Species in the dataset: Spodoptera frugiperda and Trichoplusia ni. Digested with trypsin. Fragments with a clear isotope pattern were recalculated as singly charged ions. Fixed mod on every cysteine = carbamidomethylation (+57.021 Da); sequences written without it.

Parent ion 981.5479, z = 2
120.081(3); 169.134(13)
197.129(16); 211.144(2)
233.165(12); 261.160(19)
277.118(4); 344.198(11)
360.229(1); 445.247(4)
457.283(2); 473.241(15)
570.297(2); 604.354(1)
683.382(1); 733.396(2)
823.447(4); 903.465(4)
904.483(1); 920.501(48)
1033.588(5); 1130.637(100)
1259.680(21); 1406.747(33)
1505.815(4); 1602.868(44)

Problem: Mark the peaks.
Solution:
m/z 1130.637: y9
m/z 920.501: y7
m/z 1602.868: y13
m/z 1406.747: y11
m/z 1259.680: y10
m/z 261.160: b2
m/z 197.129: internal VP
m/z 473.241: internal PVFE
m/z 169.134: internal VP-CO
m/z 233.165: a2
m/z 344.198: internal FVP
m/z 1033.588: y8
m/z 1505.815: y12
m/z 823.447: y6
m/z 277.118: internal FE
m/z 120.081: immonium F
m/z 457.283: b4
m/z 570.297: internal PVFEP
m/z 211.144: internal PL
m/z 683.382: internal PVFEPL
m/z 360.229: b3

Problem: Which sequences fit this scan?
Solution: LFVPVFEPLPPQYFLR
Confidence: near certain, 99%

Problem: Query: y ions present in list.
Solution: y6, y7, y8, y9, y10, y11, y12 and y13.

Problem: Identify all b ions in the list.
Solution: b2, b3 and b4.

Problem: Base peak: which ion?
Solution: m/z 1130.637 represents y9, namely the last 9 residues (PLPPQYFLR), charge 1+.